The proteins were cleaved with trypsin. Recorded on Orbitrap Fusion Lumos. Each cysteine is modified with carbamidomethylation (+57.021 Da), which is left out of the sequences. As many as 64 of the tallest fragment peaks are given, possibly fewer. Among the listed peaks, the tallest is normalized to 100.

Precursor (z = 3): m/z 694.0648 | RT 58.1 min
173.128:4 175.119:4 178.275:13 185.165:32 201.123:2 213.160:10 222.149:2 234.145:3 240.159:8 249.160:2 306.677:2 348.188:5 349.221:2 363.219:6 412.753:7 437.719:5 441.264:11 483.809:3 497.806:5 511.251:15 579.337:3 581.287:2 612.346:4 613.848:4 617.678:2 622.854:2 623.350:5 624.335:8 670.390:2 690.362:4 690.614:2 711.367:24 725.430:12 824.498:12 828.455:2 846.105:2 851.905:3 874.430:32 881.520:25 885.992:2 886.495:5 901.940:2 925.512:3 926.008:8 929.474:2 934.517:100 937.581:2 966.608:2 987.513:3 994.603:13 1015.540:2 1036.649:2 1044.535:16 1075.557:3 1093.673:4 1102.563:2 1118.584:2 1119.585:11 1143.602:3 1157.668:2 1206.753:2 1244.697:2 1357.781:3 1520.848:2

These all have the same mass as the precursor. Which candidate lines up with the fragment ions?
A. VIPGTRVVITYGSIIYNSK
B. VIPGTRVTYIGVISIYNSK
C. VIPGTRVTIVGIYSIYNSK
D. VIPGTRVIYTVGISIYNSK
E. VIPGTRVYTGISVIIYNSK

The peptide is VIPGTRVTIVGIYSIYNSK (C). b and y ions matched to peaks: 9 for A, 12 for B, 19 for C, 8 for D and 11 for E.

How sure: 98%
Fragment assignments:
173.13	int. VT-CO
185.17	a2
201.12	int. VT
213.16	b2
234.15	y2
348.19	y3
349.22	b4-H2O
412.75	b8 2+
437.72	y7 2+
511.25	y4
612.35	int. PGTRVT
623.35	y17 3+
624.34	y5
711.37	y6
824.50	b8
874.43	y7
885.99	y16 2+
925.51	y17-H2O 2+
926.01	y17-NH3 2+
934.52	y17 2+
937.58	b9
987.51	y8
1036.65	b10
1044.54	y9
1093.67	b11
1143.60	y10
1206.75	b12